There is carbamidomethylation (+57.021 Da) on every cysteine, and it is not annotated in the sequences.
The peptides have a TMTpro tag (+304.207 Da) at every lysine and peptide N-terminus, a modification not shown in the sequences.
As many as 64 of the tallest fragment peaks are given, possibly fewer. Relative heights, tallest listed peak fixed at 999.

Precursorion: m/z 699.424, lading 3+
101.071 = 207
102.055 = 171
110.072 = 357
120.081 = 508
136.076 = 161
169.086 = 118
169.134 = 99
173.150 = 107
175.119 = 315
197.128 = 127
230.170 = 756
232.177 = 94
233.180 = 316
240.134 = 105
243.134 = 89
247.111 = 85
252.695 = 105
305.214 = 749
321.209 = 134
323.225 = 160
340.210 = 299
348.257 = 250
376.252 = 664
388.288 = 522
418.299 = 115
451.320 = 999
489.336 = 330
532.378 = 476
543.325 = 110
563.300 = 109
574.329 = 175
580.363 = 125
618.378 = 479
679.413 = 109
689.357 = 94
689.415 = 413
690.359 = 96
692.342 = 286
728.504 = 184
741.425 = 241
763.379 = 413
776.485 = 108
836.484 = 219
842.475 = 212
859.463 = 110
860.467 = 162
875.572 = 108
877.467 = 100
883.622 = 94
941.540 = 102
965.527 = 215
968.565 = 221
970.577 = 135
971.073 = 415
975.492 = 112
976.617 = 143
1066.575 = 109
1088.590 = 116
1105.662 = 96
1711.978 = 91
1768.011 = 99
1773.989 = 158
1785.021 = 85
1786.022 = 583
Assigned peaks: imm(E) at 102.055, imm(F) at 120.081, intact tag at 305.214, a1 at 348.257, b1 at 376.252, y1 at 451.320, b2 at 489.336, b3 at 618.378, b4 at 689.415, b5 at 836.484, y2 at 883.622, b6 at 965.527, b7 at 1066.575
Possible identities: {"ALEAFETFKK": "99%"}
Molecular formula: C80[13C]21H161N15[15N]6O25
Intensity explained: 35%
Bonds covered: 9 of 9
Protein: Sorbitol dehydrogenase (SORD, Q00796)
Position in protein: 331-340
Neutral mass: 2095.250 Da

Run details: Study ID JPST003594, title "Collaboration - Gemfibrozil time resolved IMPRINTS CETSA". In terms of species, the sample is from Homo sapiens. Experimental condition: strain: PC3; fraction: 18. Digestion enzyme: trypsin. Tandem mass spectra were obtained on Q Exactive by means of HCD fragmentation.